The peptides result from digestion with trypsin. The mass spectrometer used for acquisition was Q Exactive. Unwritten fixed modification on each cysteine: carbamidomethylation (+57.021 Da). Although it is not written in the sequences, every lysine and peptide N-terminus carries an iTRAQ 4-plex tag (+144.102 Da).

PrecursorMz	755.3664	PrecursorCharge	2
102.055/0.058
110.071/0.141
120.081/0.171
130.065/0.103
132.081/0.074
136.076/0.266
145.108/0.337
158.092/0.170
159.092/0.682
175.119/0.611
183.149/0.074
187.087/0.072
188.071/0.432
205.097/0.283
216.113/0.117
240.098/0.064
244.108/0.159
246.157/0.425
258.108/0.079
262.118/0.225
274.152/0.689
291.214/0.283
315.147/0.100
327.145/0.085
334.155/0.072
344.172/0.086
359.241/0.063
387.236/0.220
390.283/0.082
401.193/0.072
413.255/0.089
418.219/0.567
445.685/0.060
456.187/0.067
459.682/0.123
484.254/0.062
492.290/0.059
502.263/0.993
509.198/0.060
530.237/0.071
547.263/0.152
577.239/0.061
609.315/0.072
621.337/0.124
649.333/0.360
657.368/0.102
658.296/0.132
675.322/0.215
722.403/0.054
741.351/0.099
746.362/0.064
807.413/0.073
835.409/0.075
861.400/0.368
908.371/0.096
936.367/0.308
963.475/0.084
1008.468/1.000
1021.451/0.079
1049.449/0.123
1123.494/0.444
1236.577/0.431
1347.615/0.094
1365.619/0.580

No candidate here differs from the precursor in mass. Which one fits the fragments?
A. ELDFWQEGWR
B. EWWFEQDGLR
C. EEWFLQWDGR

ELDFWQEGWR, choice A.

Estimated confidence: 99%
Labelled peaks:
| m/z | ion |
|---|---|
| 102.055 | imm(E) |
| 120.081 | imm(F) |
| 145.108 | cleaved tag |
| 158.092 | y(1)-NH3 |
| 159.092 | imm(W) |
| 175.119 | y(1) |
| 216.113 | GW-CO internal |
| 240.098 | QE-H2O internal |
| 244.108 | GW internal |
| 246.157 | a(1) |
| 258.108 | QE internal |
| 274.152 | b(1) |
| 315.147 | WQ internal |
| 334.155 | FW internal |
| 344.172 | y(2)-NH3 |
| 359.241 | a(2) |
| 387.236 | b(2) |
| 401.193 | y(3)-NH3 |
| 418.219 | y(3) |
| 484.254 | b(3)-H2O |
| 502.263 | b(3) |
| 530.237 | y(4)-NH3 |
| 547.263 | y(4) |
| 577.239 | DFWQ internal |
| 621.337 | a(4) |
| 649.333 | b(4) |
| 658.296 | y(5)-NH3 |
| 675.322 | y(5) |
| 746.362 | p-H2O++ |
| 807.413 | a(5) |
| 835.409 | b(5) |
| 861.400 | y(6) |
| 963.475 | b(6) |
| 1008.468 | y(7) |
| 1123.494 | y(8) |
| 1236.577 | y(9) |